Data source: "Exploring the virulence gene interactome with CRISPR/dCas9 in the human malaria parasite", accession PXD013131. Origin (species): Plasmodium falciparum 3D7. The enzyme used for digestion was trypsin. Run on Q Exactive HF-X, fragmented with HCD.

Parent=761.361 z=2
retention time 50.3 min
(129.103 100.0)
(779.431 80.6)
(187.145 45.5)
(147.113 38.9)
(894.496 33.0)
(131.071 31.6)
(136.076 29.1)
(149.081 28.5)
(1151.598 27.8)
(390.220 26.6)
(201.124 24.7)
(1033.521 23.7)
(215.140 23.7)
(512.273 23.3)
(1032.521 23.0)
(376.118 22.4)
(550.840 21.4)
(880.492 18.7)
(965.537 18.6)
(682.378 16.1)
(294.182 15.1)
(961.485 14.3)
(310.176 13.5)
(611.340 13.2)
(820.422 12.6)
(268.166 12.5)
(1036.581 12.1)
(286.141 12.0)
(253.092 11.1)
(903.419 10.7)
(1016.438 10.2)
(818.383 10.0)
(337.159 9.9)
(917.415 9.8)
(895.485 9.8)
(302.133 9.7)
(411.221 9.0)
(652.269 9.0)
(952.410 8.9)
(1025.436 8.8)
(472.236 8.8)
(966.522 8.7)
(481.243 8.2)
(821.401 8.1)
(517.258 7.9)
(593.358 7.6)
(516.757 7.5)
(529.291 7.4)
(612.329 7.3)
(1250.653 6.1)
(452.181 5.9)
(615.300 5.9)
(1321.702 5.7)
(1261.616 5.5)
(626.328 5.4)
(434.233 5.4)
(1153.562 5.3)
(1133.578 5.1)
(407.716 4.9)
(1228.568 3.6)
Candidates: {"MEDINVGHQGFFK": "90%"}
PTMs: none
Calculated mass: 1520.7082 Da
Bonds covered: 7 of 12
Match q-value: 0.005
Measured neutral mass: 1520.707 Da
Annotation:
  129.103 y1-H2O
  147.113 y1
  1033.521 y9
  376.118 b3
  294.182 y2
  820.422 y7
  481.243 y4-NH3
  517.258 y9^2
  1261.616 y11
  626.328 y5